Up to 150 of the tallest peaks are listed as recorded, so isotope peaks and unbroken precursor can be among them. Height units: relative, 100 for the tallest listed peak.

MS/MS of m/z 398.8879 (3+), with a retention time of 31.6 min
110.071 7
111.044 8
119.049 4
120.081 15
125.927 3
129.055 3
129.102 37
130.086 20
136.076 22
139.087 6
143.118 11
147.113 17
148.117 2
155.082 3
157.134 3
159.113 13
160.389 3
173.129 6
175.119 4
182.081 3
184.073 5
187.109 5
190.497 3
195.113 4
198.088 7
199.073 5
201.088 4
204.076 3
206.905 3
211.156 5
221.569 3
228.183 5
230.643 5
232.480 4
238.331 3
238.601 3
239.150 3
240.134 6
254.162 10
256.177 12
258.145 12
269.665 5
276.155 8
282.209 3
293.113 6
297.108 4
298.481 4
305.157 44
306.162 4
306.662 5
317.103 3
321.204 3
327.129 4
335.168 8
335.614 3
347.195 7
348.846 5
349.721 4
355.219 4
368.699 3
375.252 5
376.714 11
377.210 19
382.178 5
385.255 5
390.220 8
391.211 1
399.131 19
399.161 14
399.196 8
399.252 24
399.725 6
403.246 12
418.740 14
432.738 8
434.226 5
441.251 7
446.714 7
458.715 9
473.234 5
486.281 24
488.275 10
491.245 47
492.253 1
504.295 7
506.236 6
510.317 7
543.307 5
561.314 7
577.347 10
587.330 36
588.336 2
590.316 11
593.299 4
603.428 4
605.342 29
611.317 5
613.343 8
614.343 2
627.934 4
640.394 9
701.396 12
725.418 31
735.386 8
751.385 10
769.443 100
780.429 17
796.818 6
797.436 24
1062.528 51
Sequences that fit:
1) RVFTTVGSAEK, 0.99
Mods: none
Molecular formula: C52H87N15O17
Calculated mass: 1193.6404 Da
Precursor mass error: +1.2 ppm
Matched intensity: 30%
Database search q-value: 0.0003
Source protein: Fatty acid synthase (FASN, P49327)
Position in protein: 1694-1704
Precursor neutral mass: 1193.642 Da
Annotation: 120.081 b2-NH3²⁺, 129.102 y1-H2O, 130.086 y1-NH3, 147.113 y1, 148.117 y1 M+1, 228.183 a2, 239.150 b2-NH3, 256.177 b2, 258.145 y2-H2O, 276.155 y2, 347.195 y3, 375.252 a3, 403.246 b3, 434.226 y4, 473.234 y5-H2O, 486.281 b4-H2O, 491.245 y5, 492.253 y5 M+1, 504.295 b4, 577.347 a5, 587.330 b5-H2O, 588.336 b5-H2O M+1, 590.316 y6, 605.342 b5

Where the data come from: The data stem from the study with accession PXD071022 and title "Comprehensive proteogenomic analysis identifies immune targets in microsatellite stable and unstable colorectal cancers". Origin (species): Homo sapiens. Sample conditions: material: primary tumor tissue (colon); clinical group: colorectal adenocarcinoma; extract: HLA class I peptides (W6/32 immunoprecipitation). No enzymatic digestion preceded the measurement of these peptides. Recorded on Orbitrap Ascend.